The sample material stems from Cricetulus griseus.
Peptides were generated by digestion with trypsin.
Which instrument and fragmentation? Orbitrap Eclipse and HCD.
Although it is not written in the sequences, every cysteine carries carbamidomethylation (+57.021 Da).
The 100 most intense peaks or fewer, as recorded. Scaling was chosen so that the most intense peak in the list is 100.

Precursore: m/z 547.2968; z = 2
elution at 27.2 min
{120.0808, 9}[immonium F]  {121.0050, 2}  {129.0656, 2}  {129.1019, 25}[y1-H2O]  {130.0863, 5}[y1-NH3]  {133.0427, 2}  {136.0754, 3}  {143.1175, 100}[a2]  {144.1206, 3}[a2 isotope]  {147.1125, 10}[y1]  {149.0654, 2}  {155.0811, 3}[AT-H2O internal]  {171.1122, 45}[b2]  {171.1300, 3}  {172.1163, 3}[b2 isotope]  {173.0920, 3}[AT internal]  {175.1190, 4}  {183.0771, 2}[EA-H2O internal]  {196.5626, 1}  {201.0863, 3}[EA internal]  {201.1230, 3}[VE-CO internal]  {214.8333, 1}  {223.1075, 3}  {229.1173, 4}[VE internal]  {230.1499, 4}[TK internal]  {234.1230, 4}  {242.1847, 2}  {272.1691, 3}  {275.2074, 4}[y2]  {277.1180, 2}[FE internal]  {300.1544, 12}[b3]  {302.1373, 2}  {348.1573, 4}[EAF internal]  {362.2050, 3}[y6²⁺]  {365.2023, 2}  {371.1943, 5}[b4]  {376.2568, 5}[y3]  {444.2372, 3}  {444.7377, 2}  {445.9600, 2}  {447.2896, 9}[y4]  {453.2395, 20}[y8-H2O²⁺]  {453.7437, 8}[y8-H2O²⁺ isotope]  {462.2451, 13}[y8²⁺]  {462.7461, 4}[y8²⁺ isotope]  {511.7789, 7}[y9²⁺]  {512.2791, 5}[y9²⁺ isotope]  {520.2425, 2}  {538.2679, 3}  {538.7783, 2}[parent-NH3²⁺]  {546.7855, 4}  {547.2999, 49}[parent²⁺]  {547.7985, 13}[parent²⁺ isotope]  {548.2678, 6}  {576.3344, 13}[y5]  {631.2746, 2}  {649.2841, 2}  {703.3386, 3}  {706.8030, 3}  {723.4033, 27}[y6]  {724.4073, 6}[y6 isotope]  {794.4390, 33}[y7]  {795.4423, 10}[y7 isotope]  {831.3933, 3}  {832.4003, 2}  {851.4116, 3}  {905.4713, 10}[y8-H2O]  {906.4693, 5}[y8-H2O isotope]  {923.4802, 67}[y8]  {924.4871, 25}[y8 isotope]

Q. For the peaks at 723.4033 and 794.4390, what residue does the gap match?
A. They sit 71.0357 apart, and that matches alanine (A) (residue mass 71.0371).

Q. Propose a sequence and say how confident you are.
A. AVEAFEATKK
Confidence in the match: 99%
Other contenders: none close

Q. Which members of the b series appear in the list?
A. b2, b3 and b4.

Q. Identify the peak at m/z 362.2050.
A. The peak at m/z 362.2050 belongs to y6²⁺, i.e. the last 6 residues (FEATKK), charge 2+.